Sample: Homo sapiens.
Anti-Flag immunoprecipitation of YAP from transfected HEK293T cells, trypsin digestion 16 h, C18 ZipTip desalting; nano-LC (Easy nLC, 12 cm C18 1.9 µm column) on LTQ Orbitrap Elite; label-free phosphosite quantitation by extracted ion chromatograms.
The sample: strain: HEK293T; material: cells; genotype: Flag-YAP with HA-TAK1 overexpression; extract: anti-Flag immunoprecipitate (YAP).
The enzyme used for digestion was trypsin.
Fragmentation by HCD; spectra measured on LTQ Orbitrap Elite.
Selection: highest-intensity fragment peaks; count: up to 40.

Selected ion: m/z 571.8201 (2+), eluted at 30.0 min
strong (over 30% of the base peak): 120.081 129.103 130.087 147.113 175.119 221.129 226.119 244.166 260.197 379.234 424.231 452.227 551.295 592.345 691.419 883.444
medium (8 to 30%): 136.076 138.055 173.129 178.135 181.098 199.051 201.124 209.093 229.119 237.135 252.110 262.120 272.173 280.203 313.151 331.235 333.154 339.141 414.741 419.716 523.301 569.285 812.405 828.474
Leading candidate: LSNHVFNALK
Certainty: almost certain, 99%
Mods: none | Formula: C52H83N15O14 | Calculated mass: 1141.6244 Da | Precursor error: +1.1 ppm | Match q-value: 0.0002 | Protein match: Serine/threonine-protein kinase RIO3 (RIOK3, O14730) | Position in protein: 198-207 | Organism: Homo sapiens | Neutral mass: 1141.626 Da | Order taken from the database: L1-S2, F6-N7
Interpreted peaks:
| m/z | ion |
|---|---|
| 129.103 | y1-H2O |
| 147.113 | y1 |
| 130.087 | y1-NH3 |
| 592.345 | y5 |
| 120.081 | imm. F |
| 691.419 | y6 |
| 883.444 | b8 |
| 424.231 | a4 |
| 551.295 | b5 |
| 452.227 | b4 |
| 260.197 | y2 |
| 414.741 | y7 2+ |
| 201.124 | b2 |
| 812.405 | b7 |
| 173.129 | a2 |
| 333.154 | int. FNA |
| 252.110 | int. NH |
| 262.120 | int. FN |
| 237.135 | int. HV |
| 339.141 | int. SNH |
| 828.474 | y7 |
| 331.235 | y3 |
| 523.301 | a5 |